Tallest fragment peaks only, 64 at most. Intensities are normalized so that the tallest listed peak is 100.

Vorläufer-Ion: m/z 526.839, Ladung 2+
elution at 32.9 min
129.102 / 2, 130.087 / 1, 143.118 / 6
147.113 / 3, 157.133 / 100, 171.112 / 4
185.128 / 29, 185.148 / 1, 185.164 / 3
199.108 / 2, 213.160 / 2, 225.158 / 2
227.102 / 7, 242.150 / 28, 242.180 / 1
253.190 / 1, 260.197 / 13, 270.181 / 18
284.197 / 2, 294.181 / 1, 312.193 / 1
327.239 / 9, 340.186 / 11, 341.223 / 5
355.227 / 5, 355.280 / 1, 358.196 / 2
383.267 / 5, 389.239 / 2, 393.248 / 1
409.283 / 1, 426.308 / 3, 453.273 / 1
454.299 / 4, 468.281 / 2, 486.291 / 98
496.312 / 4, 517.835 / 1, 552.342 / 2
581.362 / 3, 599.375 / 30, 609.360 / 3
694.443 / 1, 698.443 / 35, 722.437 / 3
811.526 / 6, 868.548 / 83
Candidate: AIGLVIPELK
Chance of being right: 99%
Other contenders: n/a
Modified residues: none
Chemical formula: C50H89N11O13
Intensity explained: 92%
Bonds covered: 8 of 9
Marked peaks:
- 129.102: y1-H2O
- 130.087: y1-NH3
- 143.118: internal-IG-CO
- 147.113: y1
- 157.133: a2
- 171.112: internal-IG
- 185.128: b2
- 185.164: internal-LV-CO
- 199.108: internal-PE-CO
- 213.160: internal-LV
- 227.102: internal-PE
- 242.150: b3
- 260.197: y2
- 270.181: internal-GLV
- 284.197: internal-IGL
- 340.186: internal-IPE
- 383.267: internal-IGLV
- 389.239: y3
- 426.308: a5
- 453.273: internal-IPEL
- 454.299: b5
- 468.281: y4-H2O
- 486.291: y4
- 517.835: precursor-H2O 2+
- 581.362: y5-H2O
- 599.375: y5
- 698.443: y6
- 811.526: y7
- 868.548: y8

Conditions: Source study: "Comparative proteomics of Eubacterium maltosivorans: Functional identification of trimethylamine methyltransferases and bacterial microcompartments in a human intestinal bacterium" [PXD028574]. The sample under study is from Eubacterium maltosivorans. Recorded for this sample: material: cells; medium: basal medium with 2.5 g/L peptone and 2.5 g/L yeast extract; treatment: carnitine; dose: 20 mM; time: late exponential phase. Proteolytic enzyme: trypsin. The fragmentation method was HCD, and the measurements were made on Orbitrap Exploris 480.